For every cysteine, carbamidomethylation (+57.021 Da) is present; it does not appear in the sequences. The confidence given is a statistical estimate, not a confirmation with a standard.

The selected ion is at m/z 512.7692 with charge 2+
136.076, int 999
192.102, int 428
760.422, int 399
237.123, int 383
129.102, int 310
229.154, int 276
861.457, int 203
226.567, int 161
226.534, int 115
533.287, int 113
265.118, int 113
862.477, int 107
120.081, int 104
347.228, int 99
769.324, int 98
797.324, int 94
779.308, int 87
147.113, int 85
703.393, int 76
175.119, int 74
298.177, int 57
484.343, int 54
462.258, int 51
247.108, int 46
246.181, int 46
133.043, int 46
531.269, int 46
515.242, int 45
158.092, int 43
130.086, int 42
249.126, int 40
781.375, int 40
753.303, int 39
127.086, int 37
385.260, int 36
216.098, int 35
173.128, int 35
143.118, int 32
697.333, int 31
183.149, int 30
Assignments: y1-H2O 129.102, y1-NH3 130.086, Y immonium 136.076, y1 147.113, internal TGG 216.098, y2-NH3 229.154, a2 237.123, y2 246.181, b2-H2O 247.108, b2 265.118, y3 347.228, y4 462.258, y5 533.287, y7 703.393, y8 760.422, y9 861.457
Proposed peptide: YTGGLADTVK
How sure: secure
Mods: none; Matched intensity: 64%; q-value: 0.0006; Protein's organism: Fervidobacterium changbaicum; Order not fixed by the main ion series: G4-L5

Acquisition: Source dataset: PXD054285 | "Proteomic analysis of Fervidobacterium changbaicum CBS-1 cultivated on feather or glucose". Species sampled: Fervidobacterium changbaicum. Conditions of this sample: strain: CBS-1; genome: CP026721. The proteins had been digested by trypsin. Instrument = Orbitrap Exploris 480.